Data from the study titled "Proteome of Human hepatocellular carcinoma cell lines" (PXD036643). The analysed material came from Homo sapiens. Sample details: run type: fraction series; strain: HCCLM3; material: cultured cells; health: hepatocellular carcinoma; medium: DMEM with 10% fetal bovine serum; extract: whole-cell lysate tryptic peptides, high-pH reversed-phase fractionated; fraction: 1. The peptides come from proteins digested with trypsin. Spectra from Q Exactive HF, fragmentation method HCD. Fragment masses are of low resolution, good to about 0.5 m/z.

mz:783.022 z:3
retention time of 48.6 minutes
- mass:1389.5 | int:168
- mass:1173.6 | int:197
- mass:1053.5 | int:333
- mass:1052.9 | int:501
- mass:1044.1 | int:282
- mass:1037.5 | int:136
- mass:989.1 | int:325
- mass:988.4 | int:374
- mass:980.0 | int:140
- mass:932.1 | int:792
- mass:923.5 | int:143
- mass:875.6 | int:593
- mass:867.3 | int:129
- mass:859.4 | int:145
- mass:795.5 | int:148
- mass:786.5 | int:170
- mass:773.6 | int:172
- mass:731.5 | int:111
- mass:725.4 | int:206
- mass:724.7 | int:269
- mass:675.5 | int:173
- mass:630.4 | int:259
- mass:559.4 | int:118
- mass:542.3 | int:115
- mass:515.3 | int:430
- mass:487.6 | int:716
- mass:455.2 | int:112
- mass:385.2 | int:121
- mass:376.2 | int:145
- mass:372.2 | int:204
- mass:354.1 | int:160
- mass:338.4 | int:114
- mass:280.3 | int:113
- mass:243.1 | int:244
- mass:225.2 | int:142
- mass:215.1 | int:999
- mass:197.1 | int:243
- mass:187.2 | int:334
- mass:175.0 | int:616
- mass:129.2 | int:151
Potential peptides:
#1 EIELLC[+57.0215]QEHGQENDDLVQR + a sodium ion in place of a proton (+21.982 Da) (site open), 90%
Protein's organism: Homo sapiens
Explained peaks: a2 (215.1) | y15²⁺ (932.1) | y1 (175.0) | y14²⁺ (875.6) | y17²⁺ (1052.9) | y4 (515.3) | y8 (988.4) | y17-H2O²⁺ (1044.1) | y5 (630.4) | b2 (243.1) | b3 (372.2) | y10 (1173.6) | y13-H2O²⁺ (786.5) | b3-H2O (354.1) | y13²⁺ (795.5) | y7 (859.4) | b2-H2O (225.2) | b8 (1037.5) | y3-NH3 (385.2) | y12²⁺ (731.5)